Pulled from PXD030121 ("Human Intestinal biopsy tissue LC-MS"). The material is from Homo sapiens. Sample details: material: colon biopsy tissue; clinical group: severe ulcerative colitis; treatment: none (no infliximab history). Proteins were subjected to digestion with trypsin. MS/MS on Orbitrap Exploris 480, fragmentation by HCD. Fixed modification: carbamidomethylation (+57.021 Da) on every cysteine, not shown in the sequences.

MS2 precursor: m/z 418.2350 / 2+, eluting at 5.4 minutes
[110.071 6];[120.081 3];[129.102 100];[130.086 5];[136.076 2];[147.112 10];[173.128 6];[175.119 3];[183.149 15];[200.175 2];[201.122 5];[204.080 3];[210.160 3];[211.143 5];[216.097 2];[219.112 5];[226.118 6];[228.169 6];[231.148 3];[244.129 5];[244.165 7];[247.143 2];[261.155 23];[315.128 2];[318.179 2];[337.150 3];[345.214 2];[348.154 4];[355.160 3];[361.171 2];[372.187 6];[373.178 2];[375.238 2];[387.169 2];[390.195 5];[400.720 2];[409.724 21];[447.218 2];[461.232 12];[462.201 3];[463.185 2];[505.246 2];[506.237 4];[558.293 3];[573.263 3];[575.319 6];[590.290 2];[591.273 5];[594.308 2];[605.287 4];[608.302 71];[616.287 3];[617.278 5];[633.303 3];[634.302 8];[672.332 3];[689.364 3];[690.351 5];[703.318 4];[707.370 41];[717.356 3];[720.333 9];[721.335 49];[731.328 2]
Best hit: KVFAENK (99%)
Molecular formula: C38H62N10O11
Monoisotopic mass: 834.4600 Da
Precursor mass error: -5.4 ppm
Bonds covered: 6 of 6
Annotated peaks: 120.081 Imm-F, 129.102 y(1)-18, 130.086 y(1)-17, 147.112 y(1), 200.175 a(2), 210.160 b(2)-18, 211.143 b(2)-17, 219.112 int FA, 228.169 b(2), 244.129 y(2)-17, 247.143 int VF, 261.155 y(2), 315.128 int AEN, 318.179 int VFA, 348.154 int FAE, 372.187 y(3)-18, 375.238 b(3), 390.195 y(3), 409.724 p-17(2+), 461.232 y(4), 558.293 b(5)-17, 575.319 b(5), 590.290 y(5)-18, 591.273 y(5)-17, 608.302 y(5), 672.332 b(6)-17, 689.364 b(6), 707.370 y(6)